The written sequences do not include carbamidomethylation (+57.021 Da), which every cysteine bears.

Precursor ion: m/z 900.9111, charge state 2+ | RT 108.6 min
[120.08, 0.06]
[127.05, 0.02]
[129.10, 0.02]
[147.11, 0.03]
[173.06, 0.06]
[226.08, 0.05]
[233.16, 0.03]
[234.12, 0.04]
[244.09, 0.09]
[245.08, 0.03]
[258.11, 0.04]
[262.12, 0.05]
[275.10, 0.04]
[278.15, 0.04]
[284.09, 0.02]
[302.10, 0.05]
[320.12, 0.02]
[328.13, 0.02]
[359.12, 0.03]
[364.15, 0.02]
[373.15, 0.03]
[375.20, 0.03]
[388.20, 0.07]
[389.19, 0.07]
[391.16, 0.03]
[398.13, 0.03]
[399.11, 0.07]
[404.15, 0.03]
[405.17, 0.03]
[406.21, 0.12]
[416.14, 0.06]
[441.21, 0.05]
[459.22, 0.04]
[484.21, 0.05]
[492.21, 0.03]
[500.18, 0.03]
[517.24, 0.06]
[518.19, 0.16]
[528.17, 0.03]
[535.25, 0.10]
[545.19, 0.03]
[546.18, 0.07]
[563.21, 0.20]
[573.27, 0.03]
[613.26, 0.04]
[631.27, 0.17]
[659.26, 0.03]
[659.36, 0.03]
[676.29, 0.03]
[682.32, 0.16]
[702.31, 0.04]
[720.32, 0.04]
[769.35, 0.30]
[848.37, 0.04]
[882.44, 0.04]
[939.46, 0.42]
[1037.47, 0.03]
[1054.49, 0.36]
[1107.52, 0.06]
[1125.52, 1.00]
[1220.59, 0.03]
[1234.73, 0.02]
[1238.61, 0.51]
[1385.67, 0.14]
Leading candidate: GDENFIADGLSFEQMK 99%
Mods: none
Chemical formula: C78H117N19O28S
Monoisotopic mass: 1799.8036 Da
Error: +2.2 ppm
Share of listed intensity explained: 82%
Backbone bonds with an ion: 14 of 15
Protein: Glycine--tRNA ligase (glyQS, P67034)
Protein's organism: Staphylococcus aureus
Neutral mass: 1799.808 Da
Residues whose order the peaks leave open: G1-D2
Peak assignments:
120.08  F immonium
129.10  y1-H2O
147.11  y1
173.06  b2
226.08  internal-EN-H2O
234.12  internal-NF-CO
244.09  internal-EN
245.08  internal-DE
258.11  internal-EQ
262.12  internal-NF
278.15  y2
284.09  b3-H2O
302.10  b3
359.12  internal-DEN
364.15  internal-SFE
373.15  internal-ENF-H2O
375.20  internal-NFI
388.20  y3-H2O
389.19  y3-NH3
391.16  internal-ENF
398.13  b4-H2O
399.11  b4-NH3
405.17  internal-FEQ
406.21  y3
416.14  b4
492.21  internal-SFEQ
517.24  y4-H2O
535.25  y4
546.18  b5-NH3
563.21  b5
659.26  b6-NH3
676.29  b6
682.32  y5
769.35  y6
882.44  y7
939.46  y8
1054.49  y9
1107.52  y10-H2O
1125.52  y10
1220.59  y11-H2O
1238.61  y11
1385.67  y12

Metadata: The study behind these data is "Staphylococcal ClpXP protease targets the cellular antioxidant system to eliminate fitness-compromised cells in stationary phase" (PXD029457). The biological material was derived from Staphylococcus aureus. Digestion protease: trypsin. Instrument | Orbitrap Fusion Lumos.